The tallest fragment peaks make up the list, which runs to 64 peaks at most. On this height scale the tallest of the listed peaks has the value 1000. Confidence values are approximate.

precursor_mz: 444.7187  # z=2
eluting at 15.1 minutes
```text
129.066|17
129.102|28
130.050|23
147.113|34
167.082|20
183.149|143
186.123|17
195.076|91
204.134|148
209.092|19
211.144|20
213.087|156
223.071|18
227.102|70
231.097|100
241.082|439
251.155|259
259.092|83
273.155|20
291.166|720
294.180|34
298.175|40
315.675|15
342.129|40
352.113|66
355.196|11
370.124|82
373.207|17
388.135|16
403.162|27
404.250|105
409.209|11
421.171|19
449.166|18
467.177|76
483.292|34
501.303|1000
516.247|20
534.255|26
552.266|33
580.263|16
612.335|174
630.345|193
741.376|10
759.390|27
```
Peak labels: [(147.113, "y1 +K"), (204.134, "y2 +G"), (291.166, "y3 +S"), (404.250, "y4 +I"), (501.303, "y5 +P"), (251.155, "y5 2+"), (630.345, "y6 +E"), (315.675, "y6 2+"), (759.390, "y7 +E"), (259.092, "b2 +EE"), (388.135, "b3 +E"), (129.102, "y1-H2O"), (186.123, "y2-H2O"), (273.155, "y3-H2O"), (483.292, "y5-H2O"), (612.335, "y6-H2O"), (741.376, "y7-H2O"), (241.082, "b2-H2O"), (370.124, "b3-H2O"), (467.177, "b4-H2O"), (580.263, "b5-H2O"), (231.097, "a2"), (183.149, "PI-CO internal"), (209.092, "EP-H2O internal"), (211.144, "PI internal"), (227.102, "EP internal"), (298.175, "PIS internal"), (355.196, "PISG internal")]
Leading candidate: EEEPISGK
Probability correct: 99%
Also possible: n/a
Molecular formula: C37H61N9O16
Theoretical neutral mass: 887.4236 Da
Error: -0.9 ppm
Explained intensity: 86%
Backbone bonds with an ion: 7 of 7
Observed mass: 887.423 Da
Order taken from the database: none

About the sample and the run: Recorded for this sample: run type: standard. For these spectra the fragmentation method was HCD. Material: synthetic peptides.